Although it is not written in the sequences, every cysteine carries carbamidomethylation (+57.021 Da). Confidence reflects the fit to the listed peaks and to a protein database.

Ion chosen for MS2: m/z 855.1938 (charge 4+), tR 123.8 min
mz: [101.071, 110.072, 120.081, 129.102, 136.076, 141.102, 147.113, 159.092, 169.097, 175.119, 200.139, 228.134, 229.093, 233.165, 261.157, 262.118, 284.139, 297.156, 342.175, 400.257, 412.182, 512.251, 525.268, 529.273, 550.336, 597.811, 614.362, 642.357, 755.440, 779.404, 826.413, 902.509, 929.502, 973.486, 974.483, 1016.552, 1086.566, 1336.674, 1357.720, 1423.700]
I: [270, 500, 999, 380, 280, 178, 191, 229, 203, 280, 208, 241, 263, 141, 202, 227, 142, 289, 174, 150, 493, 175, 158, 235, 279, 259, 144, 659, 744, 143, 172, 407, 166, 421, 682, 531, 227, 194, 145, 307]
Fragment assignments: 147.113 [y1] | 261.157 [b2] | 929.502 [b7] | 597.811 [b9^2] | 826.413 [b14^2] | 129.102 [y1-H2O] | 525.268 [b8-NH3^2] | 233.165 [a2] | 297.156 [AGAP internal] | 512.251 [PWID internal] | 101.071 [imm. Q] | 110.072 [imm. H] | 120.081 [imm. F] | 159.092 [imm. W]
Putative peptide: LFRDHLFHQVTEAGAPWIDLSHIISCLNK
Conf.: 0.60
Other contenders: another sequence or form, probability 0.40
Neutral mass: 3416.746 Da

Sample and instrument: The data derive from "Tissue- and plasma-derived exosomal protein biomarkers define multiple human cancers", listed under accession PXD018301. Species listed for the study: Homo sapiens and Mus musculus. Digestion was done with trypsin. The experiment used HCD for fragmentation.